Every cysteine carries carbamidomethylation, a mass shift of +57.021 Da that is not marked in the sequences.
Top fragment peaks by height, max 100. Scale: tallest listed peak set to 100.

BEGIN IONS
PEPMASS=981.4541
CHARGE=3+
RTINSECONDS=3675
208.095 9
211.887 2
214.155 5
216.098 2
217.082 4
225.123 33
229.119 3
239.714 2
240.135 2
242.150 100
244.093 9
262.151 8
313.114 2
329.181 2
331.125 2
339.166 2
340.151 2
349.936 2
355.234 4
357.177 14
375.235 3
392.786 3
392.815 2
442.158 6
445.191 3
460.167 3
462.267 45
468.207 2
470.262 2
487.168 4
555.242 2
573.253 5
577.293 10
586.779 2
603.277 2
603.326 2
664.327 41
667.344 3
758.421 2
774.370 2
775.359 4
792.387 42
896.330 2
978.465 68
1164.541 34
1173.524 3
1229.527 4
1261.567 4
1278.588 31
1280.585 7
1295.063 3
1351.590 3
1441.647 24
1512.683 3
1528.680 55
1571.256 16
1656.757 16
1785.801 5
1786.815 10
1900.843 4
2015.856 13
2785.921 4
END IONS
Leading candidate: LQIDQSEIDDEKSYNWWQSDSLSR (0.99)
Chemical formula: C127H188N34O47 | Matched intensity: 81% | Bond coverage: 16 of 23 | Protein: Fibrillin-2-like (A0A3Q0KBG5) | Position in protein: 465-488 | Organism: Schistosoma mansoni | Neutral mass: 2941.340 Da | Order not fixed by the main ion series: L1-Q2, Q5-I8, D10-K12, S23-R24
Assignments: 242.150: b2; 978.465: y8; 1528.680: y12; 462.267: y4; 792.387: y7; 664.327: y6; 1164.541: y9; 225.123: b2-NH3; 1278.588: y10; 1441.647: y11; 357.177: int(QID); 2015.856: y16; 577.293: y5; 244.093: int(DQ); 262.151: y2; 214.155: a2; 217.082: int(SE); 775.359: y7-NH3; 355.234: b3; 1900.843: y15; 1261.567: y10-NH3; 460.167: int(DQSE); 667.344: b6-H2O; 229.119: int(ID); 375.235: y3; 445.191: int(SEID); 331.125: int(DQS); 774.370: y7-H2O; 313.114: int(DQS-H2O); 470.262: b4; 216.098: int(QS)

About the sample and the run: Species of origin: Schistosoma mansoni. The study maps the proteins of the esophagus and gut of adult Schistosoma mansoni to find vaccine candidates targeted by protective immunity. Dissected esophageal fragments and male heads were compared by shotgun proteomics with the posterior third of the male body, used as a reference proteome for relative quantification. Conditions of this sample: material: esophageal fragment; time: adult, 45 days after mouse infection. The protease used was trypsin.